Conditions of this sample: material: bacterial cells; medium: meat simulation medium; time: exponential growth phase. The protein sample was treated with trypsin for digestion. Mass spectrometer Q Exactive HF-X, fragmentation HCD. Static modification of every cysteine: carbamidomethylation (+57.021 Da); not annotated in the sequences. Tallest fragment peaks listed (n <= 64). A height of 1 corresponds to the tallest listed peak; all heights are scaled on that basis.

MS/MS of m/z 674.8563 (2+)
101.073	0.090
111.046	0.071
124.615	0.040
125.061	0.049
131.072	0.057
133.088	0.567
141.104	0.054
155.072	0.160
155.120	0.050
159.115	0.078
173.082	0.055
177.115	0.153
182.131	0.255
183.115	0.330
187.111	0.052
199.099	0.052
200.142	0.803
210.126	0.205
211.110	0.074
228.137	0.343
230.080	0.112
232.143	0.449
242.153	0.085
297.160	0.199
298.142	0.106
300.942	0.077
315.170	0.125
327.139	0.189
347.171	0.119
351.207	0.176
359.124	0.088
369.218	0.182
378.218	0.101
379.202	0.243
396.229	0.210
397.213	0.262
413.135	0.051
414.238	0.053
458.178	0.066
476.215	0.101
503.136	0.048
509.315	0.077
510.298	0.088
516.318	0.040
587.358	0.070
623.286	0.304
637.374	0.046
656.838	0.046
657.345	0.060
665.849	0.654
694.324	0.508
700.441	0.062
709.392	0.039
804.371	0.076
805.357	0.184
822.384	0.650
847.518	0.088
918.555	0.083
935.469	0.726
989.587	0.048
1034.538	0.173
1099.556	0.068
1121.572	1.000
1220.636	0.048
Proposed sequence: QVSVIQAFEDGR
Assignment confidence: very strong
Elemental formula: C58H93N17O20; Monoisotopic mass: 1347.6783 Da; Matched intensity: 68%; Backbone bonds with an ion: 10 of 11; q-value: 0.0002; Protein: PTS glucitol/sorbitol transporter subunit IIA (RAK27_01410, A0AAW9K1V9); Order taken from the database: G11-R12
Fragment matches: 101.073 a1; 159.115 internal VS-CO; 187.111 internal VS; 200.142 a2; 210.126 b2-H2O; 211.110 b2-NH3; 228.137 b2; 232.143 y2; 242.153 internal IQ; 297.160 b3-H2O; 298.142 b3-NH3; 315.170 b3; 347.171 y3; 396.229 b4-H2O; 397.213 b4-NH3; 414.238 b4; 476.215 y4; 509.315 b5-H2O; 510.298 b5-NH3; 623.286 y5; 637.374 b6-H2O; 665.849 precursor-H2O++; 694.324 y6; 709.392 b7-NH3; 804.371 y7-H2O; 805.357 y7-NH3; 822.384 y7; 935.469 y8; 1034.538 y9; 1099.556 b10-H2O; 1121.572 y10; 1220.636 y11
Likely interfering peptide: DNEAAFLAGVAAAK/2 at m/z 674.36, with 230.080 b2; 359.124 b3; 516.318 y6; 587.358 y7; 700.441 y8; 847.518 y9; 918.555 y10; 989.587 y11